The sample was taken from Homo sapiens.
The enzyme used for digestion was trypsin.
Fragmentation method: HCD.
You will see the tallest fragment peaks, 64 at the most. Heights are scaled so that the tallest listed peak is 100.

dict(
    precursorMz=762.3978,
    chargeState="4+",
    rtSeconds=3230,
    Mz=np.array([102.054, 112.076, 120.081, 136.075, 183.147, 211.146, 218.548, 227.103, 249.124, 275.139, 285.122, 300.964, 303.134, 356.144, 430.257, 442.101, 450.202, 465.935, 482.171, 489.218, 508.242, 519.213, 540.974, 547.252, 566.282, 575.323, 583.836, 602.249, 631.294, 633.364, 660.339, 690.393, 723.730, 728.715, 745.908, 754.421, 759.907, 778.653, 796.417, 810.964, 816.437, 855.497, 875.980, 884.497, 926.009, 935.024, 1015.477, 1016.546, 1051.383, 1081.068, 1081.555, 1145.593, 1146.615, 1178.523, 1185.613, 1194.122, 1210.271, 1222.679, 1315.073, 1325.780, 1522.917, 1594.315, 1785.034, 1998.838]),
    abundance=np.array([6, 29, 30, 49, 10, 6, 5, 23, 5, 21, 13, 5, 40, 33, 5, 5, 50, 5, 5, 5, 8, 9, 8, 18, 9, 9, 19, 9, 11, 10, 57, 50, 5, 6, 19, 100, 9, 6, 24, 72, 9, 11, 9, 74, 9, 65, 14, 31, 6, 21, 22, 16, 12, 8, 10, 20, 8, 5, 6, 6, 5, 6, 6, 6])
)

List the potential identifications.
(ac)-PYFPIPEEYTFIQNVPLEDRVRGPK 99%

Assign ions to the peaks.
mz,ion
754.42,y13++
884.50,y15++
810.96,y14++
935.02,y16++
660.34,b5
690.39,y12++
450.20,b3
136.08,imm. Y
303.13,b2
356.14,PEE internal
1016.55,y17++
120.08,imm. F
112.08,a1
796.42,y20+++
227.10,PE internal
275.14,a2
1081.07,y18++
1194.12,y20++
745.91,y13-NH3++
583.84,y10++
547.25,b4
1145.59,y19++
1015.48,b8
285.12,b2-H2O
633.36,y11++
1185.61,y20-NH3++
926.01,y16-H2O++
519.21,PEEY internal
875.98,y15-NH3++
566.28,PIPEE internal
575.32,y10-NH3++
540.97,y14+++
211.15,PI internal
102.05,imm. E
249.12,TF internal